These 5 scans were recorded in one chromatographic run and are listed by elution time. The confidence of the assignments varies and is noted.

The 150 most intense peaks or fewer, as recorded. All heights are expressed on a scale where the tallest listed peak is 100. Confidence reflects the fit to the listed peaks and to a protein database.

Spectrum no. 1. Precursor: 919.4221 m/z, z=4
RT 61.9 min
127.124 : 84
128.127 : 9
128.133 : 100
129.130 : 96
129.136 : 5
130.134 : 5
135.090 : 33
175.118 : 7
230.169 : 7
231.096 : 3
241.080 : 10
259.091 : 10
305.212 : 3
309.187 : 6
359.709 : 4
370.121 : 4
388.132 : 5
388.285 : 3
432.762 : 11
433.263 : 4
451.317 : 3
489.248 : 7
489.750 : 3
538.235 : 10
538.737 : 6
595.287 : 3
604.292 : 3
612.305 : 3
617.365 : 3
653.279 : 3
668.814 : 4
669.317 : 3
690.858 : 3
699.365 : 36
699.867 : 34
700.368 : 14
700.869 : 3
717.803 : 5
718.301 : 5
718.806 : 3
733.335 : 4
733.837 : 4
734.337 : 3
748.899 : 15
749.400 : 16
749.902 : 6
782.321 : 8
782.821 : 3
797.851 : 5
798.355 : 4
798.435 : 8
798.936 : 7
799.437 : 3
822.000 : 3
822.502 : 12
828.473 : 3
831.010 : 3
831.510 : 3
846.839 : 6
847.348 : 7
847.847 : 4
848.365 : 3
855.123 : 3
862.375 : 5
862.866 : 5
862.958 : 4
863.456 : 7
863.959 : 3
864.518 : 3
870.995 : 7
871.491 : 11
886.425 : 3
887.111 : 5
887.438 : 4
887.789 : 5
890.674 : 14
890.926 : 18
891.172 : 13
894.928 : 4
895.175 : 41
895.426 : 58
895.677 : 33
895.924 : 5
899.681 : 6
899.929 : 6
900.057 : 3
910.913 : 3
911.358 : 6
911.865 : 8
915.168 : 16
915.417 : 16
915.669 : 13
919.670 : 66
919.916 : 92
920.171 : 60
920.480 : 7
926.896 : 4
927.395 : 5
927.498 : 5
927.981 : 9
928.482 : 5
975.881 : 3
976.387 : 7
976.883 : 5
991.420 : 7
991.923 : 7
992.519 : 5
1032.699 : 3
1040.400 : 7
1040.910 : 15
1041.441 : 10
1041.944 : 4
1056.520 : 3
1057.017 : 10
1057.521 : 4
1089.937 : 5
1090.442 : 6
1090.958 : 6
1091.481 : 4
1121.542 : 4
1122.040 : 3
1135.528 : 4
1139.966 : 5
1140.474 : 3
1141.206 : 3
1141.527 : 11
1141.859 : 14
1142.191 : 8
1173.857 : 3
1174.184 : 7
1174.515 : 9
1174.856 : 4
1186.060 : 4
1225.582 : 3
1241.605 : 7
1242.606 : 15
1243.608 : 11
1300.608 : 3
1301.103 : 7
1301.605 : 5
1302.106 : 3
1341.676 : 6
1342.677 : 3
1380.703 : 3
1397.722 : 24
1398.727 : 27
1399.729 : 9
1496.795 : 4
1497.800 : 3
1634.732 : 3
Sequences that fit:
1. [+304.2071]-RSS[+79.9663]TSGDTEEEEEEEVVPFSSDEQK[+304.2071]R [60%]
2. [+304.2071]-RS[+79.9663]STSGDTEEEEEEEVVPFSSDEQK[+304.2071]R [35%]
Same sequence; the site is what is uncertain.
From protein: Zinc finger protein 185 (ZNF185, O15231)
Taxon: Homo sapiens
Precursor neutral mass: 3673.659 Da
Ion assignments for the first candidate: reporter 127.124, reporter 128.127, reporter 128.133, reporter 129.130, reporter 129.136, reporter 130.134, y1 175.118, cleaved tag 305.212, b3-H3PO4++ 309.187, b4-H3PO4++ 359.709, int(EEE-H2O) 370.121, int(EEE) 388.132, y4++ 432.762, y4++ isotope 433.263, b7-H3PO4++ 489.248, b7-H3PO4++ isotope 489.750, b7++ 538.235, b7++ isotope 538.737, b9-H3PO4++ 604.292, b3-H3PO4 617.365, b9++ 653.279, b10-H3PO4++ 668.814, b10-H3PO4++ isotope 669.317, y9-NH3++ 690.858, y9++ 699.365, y9++ isotope 699.867, y9++ 2nd isotope 700.368, y9++ 3rd isotope 700.869, b10++ 717.803, b10++ isotope 718.301, b10++ 2nd isotope 718.806, b11-H3PO4++ 733.335, b11-H3PO4++ isotope 733.837, b11-H3PO4++ 2nd isotope 734.337, y10++ 748.899, y10++ isotope 749.400, y10++ 2nd isotope 749.902, b11++ 782.321, b11++ isotope 782.821, b12-H3PO4++ 797.851, b12-H3PO4++ isotope 798.355, y11++ 798.435, y11++ isotope 798.936, y11++ 2nd isotope 799.437, b12++ 846.839, b12++ isotope 847.348, b12++ 2nd isotope 847.847, b13-H3PO4++ 862.375, y12++ 862.958, y12++ isotope 863.456, y12++ 2nd isotope 863.959, y4 864.518, precursor-H3PO4++++ 894.928, b13++ 911.358, b13++ isotope 911.865, precursor-NH3++++ 915.168, precursor-NH3++++ isotope 915.417, precursor-NH3++++ 2nd isotope 915.669, b14-H3PO4++ 926.896, b14-H3PO4++ isotope 927.395, b14++ 975.881, b15-H3PO4++ 991.420, b15-H3PO4++ isotope 991.923, b15++ 1040.400, b15++ isotope 1040.910, y15++ 1056.520, b16++ 1089.937, b16++ isotope 1090.442, y19++ 1300.608, y19++ isotope 1301.103, y19++ 2nd isotope 1301.605, y19++ 3rd isotope 1302.106, y9-NH3 1380.703, y9 1397.722, y9 isotope 1398.727, y9 2nd isotope 1399.729, y10 1496.795, y10 isotope 1497.800

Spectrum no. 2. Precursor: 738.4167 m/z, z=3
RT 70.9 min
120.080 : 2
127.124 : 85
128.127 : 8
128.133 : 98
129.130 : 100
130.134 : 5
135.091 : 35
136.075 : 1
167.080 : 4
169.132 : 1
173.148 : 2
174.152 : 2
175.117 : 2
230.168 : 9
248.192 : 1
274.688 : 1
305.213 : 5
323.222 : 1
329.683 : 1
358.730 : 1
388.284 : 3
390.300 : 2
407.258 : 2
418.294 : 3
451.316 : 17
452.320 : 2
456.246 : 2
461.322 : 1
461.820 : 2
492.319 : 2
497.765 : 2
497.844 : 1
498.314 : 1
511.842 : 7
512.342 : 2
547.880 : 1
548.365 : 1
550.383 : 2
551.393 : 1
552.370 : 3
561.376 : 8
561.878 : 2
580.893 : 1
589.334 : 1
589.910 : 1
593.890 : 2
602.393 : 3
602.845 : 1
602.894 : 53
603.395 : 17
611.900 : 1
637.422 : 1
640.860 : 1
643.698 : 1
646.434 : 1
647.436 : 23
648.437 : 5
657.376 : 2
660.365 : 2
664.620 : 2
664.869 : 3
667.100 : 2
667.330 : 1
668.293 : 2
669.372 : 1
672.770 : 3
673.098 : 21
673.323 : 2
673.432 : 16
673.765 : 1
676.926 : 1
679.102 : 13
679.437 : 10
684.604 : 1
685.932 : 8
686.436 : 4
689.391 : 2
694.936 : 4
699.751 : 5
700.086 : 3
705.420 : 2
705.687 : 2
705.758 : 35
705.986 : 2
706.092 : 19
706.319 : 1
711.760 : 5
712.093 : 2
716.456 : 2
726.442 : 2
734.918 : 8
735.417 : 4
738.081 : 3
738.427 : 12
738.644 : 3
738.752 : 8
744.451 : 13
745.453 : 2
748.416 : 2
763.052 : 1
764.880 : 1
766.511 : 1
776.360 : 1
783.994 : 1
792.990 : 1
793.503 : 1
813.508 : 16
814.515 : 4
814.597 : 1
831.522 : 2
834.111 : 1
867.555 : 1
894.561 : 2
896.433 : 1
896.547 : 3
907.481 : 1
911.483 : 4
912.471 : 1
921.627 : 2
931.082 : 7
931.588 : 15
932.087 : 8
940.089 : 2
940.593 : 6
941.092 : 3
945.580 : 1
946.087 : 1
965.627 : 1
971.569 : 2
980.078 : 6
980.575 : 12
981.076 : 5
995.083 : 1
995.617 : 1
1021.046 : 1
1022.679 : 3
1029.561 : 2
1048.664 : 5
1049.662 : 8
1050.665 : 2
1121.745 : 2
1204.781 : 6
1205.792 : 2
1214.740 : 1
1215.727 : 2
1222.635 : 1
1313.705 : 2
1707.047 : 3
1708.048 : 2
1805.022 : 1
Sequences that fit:
1. [+304.2071]-LK[+304.2071]ATVT[+79.9663]PS[+79.9663]PVK[+304.2071] [99%]
Formula: C76[13C]21H170N16[15N]6O30P2
Precursor neutral mass: 2212.228 Da
Ion assignments: reporter 127.124, reporter 128.127, reporter 128.133, reporter 129.130, reporter 130.134, cleaved tag 305.213, y4-H3PO4++ 358.730, a1 390.300, y5-H3PO4++ 407.258, b1 418.294, y1 451.316, y1 isotope 452.320, y5++ 456.246, b3++ 461.322, b3++ isotope 461.820, y6-H3PO4++ 497.765, b4++ 511.842, b4++ isotope 512.342, y2 550.383, b5-H2O++ 552.370, b5++ 561.376, b5++ isotope 561.878, b6-H3PO4++ 602.894, b6-H3PO4++ isotope 603.395, y3 647.436, y3 isotope 648.437, y9-H2O++ 673.323, precursor-H3PO4+++ 705.758, precursor-H3PO4+++ isotope 706.092, y4-H3PO4 716.456, b8-H3PO4++ 734.918, b8-H3PO4++ isotope 735.417, y5-H3PO4 813.508, y5-H3PO4 isotope 814.515, y5 911.483, b3 921.627, b4 1022.679, b5 1121.745, b6-H3PO4 1204.781, b6-H3PO4 isotope 1205.792

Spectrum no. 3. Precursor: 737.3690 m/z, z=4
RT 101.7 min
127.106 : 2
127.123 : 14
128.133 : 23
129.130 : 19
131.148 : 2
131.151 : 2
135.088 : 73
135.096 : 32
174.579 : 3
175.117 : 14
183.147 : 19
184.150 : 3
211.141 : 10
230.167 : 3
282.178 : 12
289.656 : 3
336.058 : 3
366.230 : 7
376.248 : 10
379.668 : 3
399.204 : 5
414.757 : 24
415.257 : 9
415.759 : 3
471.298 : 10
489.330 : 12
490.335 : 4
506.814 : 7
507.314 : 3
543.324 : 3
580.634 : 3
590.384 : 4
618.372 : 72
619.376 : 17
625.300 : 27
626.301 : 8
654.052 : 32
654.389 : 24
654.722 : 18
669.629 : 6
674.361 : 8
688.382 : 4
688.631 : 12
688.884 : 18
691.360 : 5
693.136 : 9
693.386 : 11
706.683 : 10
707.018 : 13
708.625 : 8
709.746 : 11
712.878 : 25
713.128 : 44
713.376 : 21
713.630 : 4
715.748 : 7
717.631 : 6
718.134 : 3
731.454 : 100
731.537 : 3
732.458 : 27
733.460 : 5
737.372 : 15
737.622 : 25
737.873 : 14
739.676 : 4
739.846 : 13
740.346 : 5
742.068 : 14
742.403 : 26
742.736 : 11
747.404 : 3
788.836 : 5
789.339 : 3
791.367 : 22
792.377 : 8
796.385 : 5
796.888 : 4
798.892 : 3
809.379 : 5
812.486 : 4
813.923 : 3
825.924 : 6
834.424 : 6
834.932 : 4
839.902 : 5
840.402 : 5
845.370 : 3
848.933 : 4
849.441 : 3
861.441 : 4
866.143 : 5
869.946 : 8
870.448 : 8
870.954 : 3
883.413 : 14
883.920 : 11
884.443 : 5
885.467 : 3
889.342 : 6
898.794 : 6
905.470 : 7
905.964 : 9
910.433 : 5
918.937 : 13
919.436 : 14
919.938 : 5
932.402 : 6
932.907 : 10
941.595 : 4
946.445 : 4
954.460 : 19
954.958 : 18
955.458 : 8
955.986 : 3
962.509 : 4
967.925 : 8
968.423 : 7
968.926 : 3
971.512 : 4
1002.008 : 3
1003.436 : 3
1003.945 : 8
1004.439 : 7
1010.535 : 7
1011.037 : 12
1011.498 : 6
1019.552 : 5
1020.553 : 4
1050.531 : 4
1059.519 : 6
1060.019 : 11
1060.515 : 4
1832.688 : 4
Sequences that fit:
1. [+304.2071]-ALELPLAASSIPRPRT[+79.9663]PS[+79.9663]PESHR [99%]
Formula: C116[13C]7H207N35[15N]2O42P2
From protein: Microtubule-associated protein 1S (MAP1S, Q66K74)
Taxon: Homo sapiens
Precursor neutral mass: 2945.447 Da
Ion assignments: reporter 127.123, reporter 128.133, reporter 129.130, reporter 131.148, reporter 131.151, y1 175.117, int(LP-CO) 183.147, int(LP-CO) isotope 184.150, int(LP) 211.141, int(PLA) 282.178, b1 376.248, y3 399.204, b2 489.330, b2 isotope 490.335, a3 590.384, b3 618.372, b3 isotope 619.376, y5 625.300, y5 isotope 626.301, precursor-H3PO4++++ 712.878, precursor-H3PO4++++ isotope 713.128, precursor-H3PO4++++ 2nd isotope 713.376, precursor-H3PO4++++ 3rd isotope 713.630, b4 731.454, b4 isotope 732.458, b4 2nd isotope 733.460, precursor++++ 737.372, precursor++++ isotope 737.622, precursor++++ 2nd isotope 737.873, y12-H3PO4++ 739.846, y12-H3PO4++ isotope 740.346, y12++ 788.836, y12++ isotope 789.339, y7-H3PO4 791.367, y7-H3PO4 isotope 792.377, y13-H3PO4++ 796.385, y13-H3PO4++ isotope 796.888, b13++ 812.486, y14-H3PO4++ 839.902, y14-H3PO4++ isotope 840.402, y13++ 845.370, y15-H3PO4++ 883.413, y15-H3PO4++ isotope 883.920, y7 889.342, y16-H3PO4++ 918.937, y16-H3PO4++ isotope 919.436, y16-H3PO4++ 2nd isotope 919.938, y15++ 932.402, y15++ isotope 932.907, b6 941.595, y17-H3PO4++ 954.460, y17-H3PO4++ isotope 954.958, y17-H3PO4++ 2nd isotope 955.458, y16++ 967.925, y16++ isotope 968.423, y16++ 2nd isotope 968.926, y17++ 1003.436, y17++ isotope 1003.945, y17++ 2nd isotope 1004.439, y19-H3PO4++ 1059.519, y19-H3PO4++ isotope 1060.019, y19-H3PO4++ 2nd isotope 1060.515

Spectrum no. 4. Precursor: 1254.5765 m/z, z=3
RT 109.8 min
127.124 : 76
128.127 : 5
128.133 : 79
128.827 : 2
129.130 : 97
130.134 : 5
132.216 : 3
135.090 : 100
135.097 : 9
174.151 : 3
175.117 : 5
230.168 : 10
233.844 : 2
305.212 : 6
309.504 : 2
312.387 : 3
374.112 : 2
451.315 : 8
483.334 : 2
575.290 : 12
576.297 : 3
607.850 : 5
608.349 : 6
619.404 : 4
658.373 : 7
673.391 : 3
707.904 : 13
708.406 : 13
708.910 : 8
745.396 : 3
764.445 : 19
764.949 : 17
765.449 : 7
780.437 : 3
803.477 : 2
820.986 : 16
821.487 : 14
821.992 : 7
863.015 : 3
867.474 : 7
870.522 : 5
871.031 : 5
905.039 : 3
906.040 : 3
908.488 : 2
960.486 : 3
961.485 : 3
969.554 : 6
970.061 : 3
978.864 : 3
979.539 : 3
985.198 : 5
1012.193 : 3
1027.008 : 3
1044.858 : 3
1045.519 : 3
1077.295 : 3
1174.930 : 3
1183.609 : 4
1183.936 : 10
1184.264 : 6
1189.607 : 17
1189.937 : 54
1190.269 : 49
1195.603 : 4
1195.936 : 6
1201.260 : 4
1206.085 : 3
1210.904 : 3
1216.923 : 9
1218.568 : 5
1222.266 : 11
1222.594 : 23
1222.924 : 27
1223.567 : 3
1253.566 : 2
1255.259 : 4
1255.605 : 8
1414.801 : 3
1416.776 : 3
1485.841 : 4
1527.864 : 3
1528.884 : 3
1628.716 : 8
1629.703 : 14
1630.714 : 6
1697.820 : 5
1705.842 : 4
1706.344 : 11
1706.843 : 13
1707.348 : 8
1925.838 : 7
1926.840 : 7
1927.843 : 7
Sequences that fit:
1. [+304.2071]-TFNK[+304.2071]DTVIIVS[+79.9663]EPS[+79.9663]EDEESQGLPTMAR [90%]
Formula: C143[13C]14H257N35[15N]4O60P2S
From protein: SWI/SNF-related matrix-associated actin-dependent regulator of chromatin subfamily A containing DEAD/H box 1 (SMARCAD1, Q9H4L7)
Taxon: Homo sapiens
Precursor neutral mass: 3760.708 Da
Ion assignments: reporter 127.124, reporter 128.127, reporter 128.133, reporter 129.130, reporter 130.134, y1 175.117, cleaved tag 305.212, y5 575.290, y5 isotope 576.297, b5++ 607.850, b5++ isotope 608.349, b6++ 658.373, b7++ 707.904, b7++ isotope 708.406, b7++ 2nd isotope 708.910, y7 745.396, b8++ 764.445, b8++ isotope 764.949, b8++ 2nd isotope 765.449, b9++ 820.986, b9++ isotope 821.487, b9++ 2nd isotope 821.992, b10++ 870.522, b10++ isotope 871.031, b11-H3PO4++ 905.039, y9 960.486, y9 isotope 961.485, b12-H3PO4++ 969.554, b12-H3PO4++ isotope 970.061, b15-H2O++ 1206.085, y11 1218.568, b7 1414.801, y15-H3PO4 1628.716

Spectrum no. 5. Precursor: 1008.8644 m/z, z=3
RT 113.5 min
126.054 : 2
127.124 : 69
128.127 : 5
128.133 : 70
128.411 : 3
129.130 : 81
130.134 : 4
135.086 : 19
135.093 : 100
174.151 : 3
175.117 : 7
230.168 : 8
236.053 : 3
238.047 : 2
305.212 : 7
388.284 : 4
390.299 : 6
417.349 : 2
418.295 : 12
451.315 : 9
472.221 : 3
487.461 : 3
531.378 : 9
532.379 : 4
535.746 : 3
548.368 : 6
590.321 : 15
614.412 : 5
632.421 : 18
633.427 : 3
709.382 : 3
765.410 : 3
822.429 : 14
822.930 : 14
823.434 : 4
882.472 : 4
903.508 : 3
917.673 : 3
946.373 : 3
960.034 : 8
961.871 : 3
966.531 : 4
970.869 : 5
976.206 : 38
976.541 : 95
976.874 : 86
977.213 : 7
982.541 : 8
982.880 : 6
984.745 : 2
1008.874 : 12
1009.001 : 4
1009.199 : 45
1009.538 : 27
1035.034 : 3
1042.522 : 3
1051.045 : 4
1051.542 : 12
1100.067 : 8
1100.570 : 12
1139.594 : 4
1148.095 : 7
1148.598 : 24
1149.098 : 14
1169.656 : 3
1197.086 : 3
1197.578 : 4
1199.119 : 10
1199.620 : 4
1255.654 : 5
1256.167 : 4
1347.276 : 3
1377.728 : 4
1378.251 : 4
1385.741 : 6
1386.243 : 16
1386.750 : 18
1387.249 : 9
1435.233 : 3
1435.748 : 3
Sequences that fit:
1. [+304.2071]-LITPPPPPPS[+79.9663]PERVGISSIDISQSR [90%]
Formula: C125[13C]7H220N33[15N]2O43P
From protein: Proline-rich protein 11 (PRR11, Q96HE9)
Taxon: Homo sapiens
Precursor neutral mass: 3023.571 Da
Ion assignments: reporter 127.124, reporter 128.127, reporter 128.133, reporter 129.130, reporter 130.134, y1 175.117, cleaved tag 305.212, a1 390.299, b1 418.295, b2 531.378, b2 isotope 532.379, y5 590.321, b3-H2O 614.412, b3 632.421, b3 isotope 633.427, y13++ 709.382, y15++ 822.429, y15++ isotope 822.930, y15++ 2nd isotope 823.434, b13++ 882.472, precursor-H3PO4+++ 976.206, precursor-H3PO4+++ isotope 976.541, precursor-H3PO4+++ 2nd isotope 976.874, precursor-H3PO4+++ 3rd isotope 977.213, y20-H3PO4++ 1051.045, y22-H3PO4++ 1148.095, y22++ 1197.086, y22++ isotope 1197.578

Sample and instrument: Organisms in this study: Homo sapiens and Bos taurus. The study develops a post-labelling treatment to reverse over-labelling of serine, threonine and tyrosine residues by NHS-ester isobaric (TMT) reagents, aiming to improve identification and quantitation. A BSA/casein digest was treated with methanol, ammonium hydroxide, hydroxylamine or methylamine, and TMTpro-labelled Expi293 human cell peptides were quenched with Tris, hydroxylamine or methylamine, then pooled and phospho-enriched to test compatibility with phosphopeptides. Sample details: strain: Expi293; material: cell line tryptic peptides; treatment: pooled quench conditions; extract: phosphopeptide enriched (Zr IMAC); pooled channels: Tris, hydroxylamine, methylamine quench. Peptides were generated by digestion with trypsin. Instrument: Orbitrap Ascend (fragmentation by HCD).